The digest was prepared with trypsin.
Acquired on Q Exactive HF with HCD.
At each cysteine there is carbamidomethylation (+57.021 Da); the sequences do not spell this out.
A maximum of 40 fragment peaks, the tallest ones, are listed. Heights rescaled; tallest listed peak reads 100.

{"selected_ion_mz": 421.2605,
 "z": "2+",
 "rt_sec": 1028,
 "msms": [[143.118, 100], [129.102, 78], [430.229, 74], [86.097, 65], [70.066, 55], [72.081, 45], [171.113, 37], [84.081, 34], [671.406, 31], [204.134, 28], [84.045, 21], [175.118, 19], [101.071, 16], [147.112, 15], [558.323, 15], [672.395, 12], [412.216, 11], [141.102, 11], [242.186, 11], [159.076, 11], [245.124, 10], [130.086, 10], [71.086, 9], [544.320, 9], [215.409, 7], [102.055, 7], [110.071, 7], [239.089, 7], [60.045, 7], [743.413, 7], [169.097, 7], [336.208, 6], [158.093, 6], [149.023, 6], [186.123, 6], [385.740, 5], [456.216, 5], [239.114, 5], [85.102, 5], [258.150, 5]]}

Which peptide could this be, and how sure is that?
AVLKPEGK (high)

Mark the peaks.
143.118 is a2 | 129.102 is y1-H2O | 430.229 is y4 | 86.097 is immonium L/I | 70.066 is immonium P | 72.081 is immonium V | 171.113 is b2 | 84.081 is immonium K-NH3 | 671.406 is y6 | 204.134 is y2 | 84.045 is immonium E-H2O | 147.112 is y1 | 558.323 is y5 | 412.216 is y4-H2O | 242.186 is internal-LK | 130.086 is y1-NH3 | 102.055 is immonium E | 336.208 is y6 2+ | 186.123 is y2-H2O | 385.740 is y7 2+

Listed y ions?
y1, y2, y4, y5, y6 and y7.

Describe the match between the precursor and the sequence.
By calculation the m/z is 421.2607, which means an error of -0.5 ppm.

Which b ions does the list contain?
b2.